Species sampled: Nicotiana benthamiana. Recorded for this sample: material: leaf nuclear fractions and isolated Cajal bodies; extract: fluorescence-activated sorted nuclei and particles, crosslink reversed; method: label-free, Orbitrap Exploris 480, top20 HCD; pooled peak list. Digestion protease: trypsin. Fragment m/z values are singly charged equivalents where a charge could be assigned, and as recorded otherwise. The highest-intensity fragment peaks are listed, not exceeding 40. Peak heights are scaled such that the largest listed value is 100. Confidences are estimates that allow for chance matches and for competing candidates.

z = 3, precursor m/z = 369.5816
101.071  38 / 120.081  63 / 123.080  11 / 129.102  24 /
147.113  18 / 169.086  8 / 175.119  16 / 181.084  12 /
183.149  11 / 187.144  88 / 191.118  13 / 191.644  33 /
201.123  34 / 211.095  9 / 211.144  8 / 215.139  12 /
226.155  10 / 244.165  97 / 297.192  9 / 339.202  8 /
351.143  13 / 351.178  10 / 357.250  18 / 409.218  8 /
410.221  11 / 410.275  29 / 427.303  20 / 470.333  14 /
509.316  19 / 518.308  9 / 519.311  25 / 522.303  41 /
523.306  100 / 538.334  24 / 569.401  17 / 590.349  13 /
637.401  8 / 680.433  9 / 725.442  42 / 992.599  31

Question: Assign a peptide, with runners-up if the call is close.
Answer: KAPIQVIIPK 0.99

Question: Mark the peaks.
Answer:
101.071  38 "Imm-Q" / 120.081  63 "n/a" / 123.080  11 "n/a" / 129.102  24 "y1-H2O" /
147.113  18 "y1" / 169.086  8 "n/a" / 175.119  16 "n/a" / 181.084  12 "n/a" /
183.149  11 "n/a" / 187.144  88 "n/a" / 191.118  13 "n/a" / 191.644  33 "n/a" /
201.123  34 "n/a" / 211.095  9 "n/a" / 211.144  8 "n/a" / 215.139  12 "n/a" /
226.155  10 "y2-H2O" / 244.165  97 "y2" / 297.192  9 "b3" / 339.202  8 "int PIQ" /
351.143  13 "n/a" / 351.178  10 "n/a" / 357.250  18 "y3" / 409.218  8 "n/a" /
410.221  11 "n/a" / 410.275  29 "b4" / 427.303  20 "n/a" / 470.333  14 "y4" /
509.316  19 "n/a" / 518.308  9 "n/a" / 519.311  25 "n/a" / 522.303  41 "n/a" /
523.306  100 "n/a" / 538.334  24 "b5" / 569.401  17 "y5" / 590.349  13 "n/a" /
637.401  8 "b6" / 680.433  9 "y6-NH3" / 725.442  42 "n/a" / 992.599  31 "n/a"

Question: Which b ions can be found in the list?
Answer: b3, b4, b5 and b6.